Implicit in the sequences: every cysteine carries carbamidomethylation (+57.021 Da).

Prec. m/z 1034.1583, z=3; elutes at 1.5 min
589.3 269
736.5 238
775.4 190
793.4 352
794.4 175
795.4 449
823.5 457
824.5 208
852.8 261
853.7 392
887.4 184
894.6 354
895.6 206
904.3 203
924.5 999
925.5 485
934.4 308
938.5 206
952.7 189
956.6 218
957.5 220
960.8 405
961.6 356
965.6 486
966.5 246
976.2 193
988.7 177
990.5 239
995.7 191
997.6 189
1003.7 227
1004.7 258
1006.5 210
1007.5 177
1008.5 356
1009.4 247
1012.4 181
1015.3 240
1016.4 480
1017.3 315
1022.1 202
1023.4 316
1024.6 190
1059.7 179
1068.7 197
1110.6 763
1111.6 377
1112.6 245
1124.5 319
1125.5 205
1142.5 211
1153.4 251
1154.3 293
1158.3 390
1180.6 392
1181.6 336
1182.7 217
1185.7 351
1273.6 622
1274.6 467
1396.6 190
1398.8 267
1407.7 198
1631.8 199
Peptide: FDHHSIVGDN(deam)WSPSLNLSQGLGDDFTLK (0.60); FDHHSIVGDNWSPSLN(deam)LSQGLGDDFTLK (0.10)
Peak labels for the leading candidate: y7 = 795.4, y9 = 965.6, y11 = 1180.6, y13 = 1407.7, y16^2 = 852.8, b9 = 1008.5, b12 = 1396.6, b16^2 = 904.3, b17^2 = 960.8, b18^2 = 1004.7, b19^2 = 1068.7, b21^2 = 1153.4, b9-H2O = 990.5, b18-H2O^2 = 995.7, b19-H2O^2 = 1059.7, y9 isotope = 966.5, b9 isotope = 1009.4, y11 isotope = 1181.6

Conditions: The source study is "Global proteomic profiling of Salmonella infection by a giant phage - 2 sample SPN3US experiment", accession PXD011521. Protease for the digest: trypsin. Instrument | LTQ Orbitrap Velos. Fragment masses are of low resolution, good to about 0.5 m/z.